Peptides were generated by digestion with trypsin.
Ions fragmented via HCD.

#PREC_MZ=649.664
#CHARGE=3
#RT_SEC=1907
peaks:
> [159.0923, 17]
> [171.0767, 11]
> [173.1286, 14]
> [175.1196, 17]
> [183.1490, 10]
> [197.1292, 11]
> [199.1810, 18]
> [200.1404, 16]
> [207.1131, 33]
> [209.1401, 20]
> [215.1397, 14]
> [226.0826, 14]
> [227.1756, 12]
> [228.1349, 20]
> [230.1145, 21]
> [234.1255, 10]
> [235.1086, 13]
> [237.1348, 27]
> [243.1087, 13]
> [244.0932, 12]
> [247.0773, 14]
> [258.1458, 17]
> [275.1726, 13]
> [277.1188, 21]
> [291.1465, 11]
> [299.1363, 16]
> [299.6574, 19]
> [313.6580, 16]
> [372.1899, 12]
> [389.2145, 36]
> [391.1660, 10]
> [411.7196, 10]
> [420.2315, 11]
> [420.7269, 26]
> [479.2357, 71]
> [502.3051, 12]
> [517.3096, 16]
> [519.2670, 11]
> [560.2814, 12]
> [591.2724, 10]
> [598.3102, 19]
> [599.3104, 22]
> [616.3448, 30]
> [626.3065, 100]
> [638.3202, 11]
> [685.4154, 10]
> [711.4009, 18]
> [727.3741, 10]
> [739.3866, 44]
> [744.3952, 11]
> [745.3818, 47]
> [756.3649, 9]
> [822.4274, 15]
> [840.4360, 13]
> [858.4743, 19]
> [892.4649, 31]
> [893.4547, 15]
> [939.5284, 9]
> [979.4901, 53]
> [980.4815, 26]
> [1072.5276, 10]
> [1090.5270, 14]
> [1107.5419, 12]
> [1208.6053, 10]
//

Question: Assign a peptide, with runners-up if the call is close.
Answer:
1. HVQNFLTQSFENLNQK | 99%

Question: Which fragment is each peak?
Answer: 275.1726 y2, 389.2145 y3, 502.3051 y4, 616.3448 y5, 745.3818 y6, 892.4649 y7, 979.4901 y8, 1107.5419 y9, 1208.6053 y10, 237.1348 b2, 479.2357 b4, 626.3065 b5, 313.6580 b5²⁺, 739.3866 b6, 840.4360 b7, 420.7269 b7²⁺, 258.1458 y2-NH3, 372.1899 y3-NH3, 599.3104 y5-NH3, 727.3741 y6-H2O, 1090.5270 y9-NH3, 822.4274 b7-H2O, 411.7196 b7-H2O²⁺, 519.2670 b9-H2O²⁺, 209.1401 a2, 598.3102 a5, 711.4009 a6, 197.1292 internal LT-H2O, 200.1404 internal VQ-CO, 207.1131 internal SF-CO, 215.1397 internal LT, 226.0826 internal EN-H2O, 228.1349 internal VQ, 230.1145 internal TQ, 235.1086 internal SF, 243.1087 internal QN, 244.0932 internal EN, 277.1188 internal FE, 391.1660 internal FEN

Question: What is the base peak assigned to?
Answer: At m/z 626.3065 the ion is b5, which denotes the first 5 residues (HVQNF), charge 1+.